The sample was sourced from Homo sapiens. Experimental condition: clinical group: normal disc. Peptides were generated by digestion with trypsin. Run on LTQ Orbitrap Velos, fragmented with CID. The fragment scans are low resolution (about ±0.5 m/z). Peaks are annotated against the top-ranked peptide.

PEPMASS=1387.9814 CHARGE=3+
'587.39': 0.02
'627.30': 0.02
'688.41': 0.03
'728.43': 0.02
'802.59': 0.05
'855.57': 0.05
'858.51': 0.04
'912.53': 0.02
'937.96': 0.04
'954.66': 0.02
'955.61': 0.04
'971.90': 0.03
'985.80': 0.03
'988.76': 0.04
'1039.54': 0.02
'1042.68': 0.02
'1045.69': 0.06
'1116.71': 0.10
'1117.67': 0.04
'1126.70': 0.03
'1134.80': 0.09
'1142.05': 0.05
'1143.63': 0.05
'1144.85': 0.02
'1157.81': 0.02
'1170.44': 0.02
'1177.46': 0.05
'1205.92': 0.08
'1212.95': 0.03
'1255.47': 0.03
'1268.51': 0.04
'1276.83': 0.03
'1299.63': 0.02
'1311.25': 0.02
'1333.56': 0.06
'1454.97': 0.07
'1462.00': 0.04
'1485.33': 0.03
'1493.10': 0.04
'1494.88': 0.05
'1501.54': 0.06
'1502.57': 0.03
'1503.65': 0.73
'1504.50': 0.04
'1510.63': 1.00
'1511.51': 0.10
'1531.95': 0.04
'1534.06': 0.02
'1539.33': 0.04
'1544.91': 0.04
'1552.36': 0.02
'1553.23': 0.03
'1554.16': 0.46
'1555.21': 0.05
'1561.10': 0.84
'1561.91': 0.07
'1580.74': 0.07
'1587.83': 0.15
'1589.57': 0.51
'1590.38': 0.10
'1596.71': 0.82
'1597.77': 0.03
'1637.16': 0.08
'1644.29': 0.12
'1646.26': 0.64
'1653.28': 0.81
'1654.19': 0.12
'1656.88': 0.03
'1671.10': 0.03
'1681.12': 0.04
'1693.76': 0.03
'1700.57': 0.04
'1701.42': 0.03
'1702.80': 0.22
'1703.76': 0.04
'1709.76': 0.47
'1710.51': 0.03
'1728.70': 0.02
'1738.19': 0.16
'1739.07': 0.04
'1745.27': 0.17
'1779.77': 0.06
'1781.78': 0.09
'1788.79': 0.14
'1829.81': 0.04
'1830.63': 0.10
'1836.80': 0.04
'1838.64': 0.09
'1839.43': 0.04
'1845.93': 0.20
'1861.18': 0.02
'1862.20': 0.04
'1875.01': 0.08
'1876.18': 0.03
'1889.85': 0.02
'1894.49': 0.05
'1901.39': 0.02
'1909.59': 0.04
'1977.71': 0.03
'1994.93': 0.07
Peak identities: y7 = 802.59, y9 = 1045.69, y10 = 1116.71, y16 = 1875.01, y26++ = 1510.63, y27++ = 1561.10, y28++ = 1596.71, y30++ = 1709.76, y31++ = 1745.27, y32++ = 1788.79, y34++ = 1909.59, b5 = 587.39, b8 = 858.51, b10 = 1042.68, b11 = 1143.63, b29++ = 1587.83, b33++ = 1830.63, b34++ = 1894.49, a17 = 1781.78, y10 isotope = 1117.67, y16 isotope = 1876.18
Candidate: AC(cam)LQNSAIIATPEQLQAAYEDGFHQC(pam)DAGWLADQTVR
Confidence: likely, 70%